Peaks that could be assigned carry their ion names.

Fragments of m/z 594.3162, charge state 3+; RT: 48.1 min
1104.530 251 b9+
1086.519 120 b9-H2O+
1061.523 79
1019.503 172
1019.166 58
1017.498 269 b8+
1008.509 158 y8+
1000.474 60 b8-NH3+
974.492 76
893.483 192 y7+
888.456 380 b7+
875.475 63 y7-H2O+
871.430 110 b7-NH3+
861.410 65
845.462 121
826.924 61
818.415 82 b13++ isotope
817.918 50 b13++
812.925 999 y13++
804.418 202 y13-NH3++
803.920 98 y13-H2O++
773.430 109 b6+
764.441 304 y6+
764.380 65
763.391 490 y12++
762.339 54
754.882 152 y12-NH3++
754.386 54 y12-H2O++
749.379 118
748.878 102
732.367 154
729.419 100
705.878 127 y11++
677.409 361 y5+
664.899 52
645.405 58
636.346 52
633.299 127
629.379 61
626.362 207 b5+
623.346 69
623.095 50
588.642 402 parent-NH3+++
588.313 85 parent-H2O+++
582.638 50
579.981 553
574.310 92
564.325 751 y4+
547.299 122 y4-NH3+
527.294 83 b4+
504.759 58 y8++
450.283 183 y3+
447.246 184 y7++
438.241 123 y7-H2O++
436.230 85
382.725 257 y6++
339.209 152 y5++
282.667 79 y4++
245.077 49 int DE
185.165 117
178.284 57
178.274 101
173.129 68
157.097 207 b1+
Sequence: [Carbamyl]-LVDRVFDESLNFRK 85%
Mods: carbamylation on the N-terminus | Intensity explained: 73% | Cleavages seen: 12 of 13 | Measured neutral mass: 1779.927 Da

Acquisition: Organisms in this study: Homo sapiens and Mus musculus. Sample conditions: genotype: JMJD5 catalytically dead mutant. Proteolysis: trypsin. The mass spectrometer used was Orbitrap Fusion Lumos, with HCD as the fragmentation method.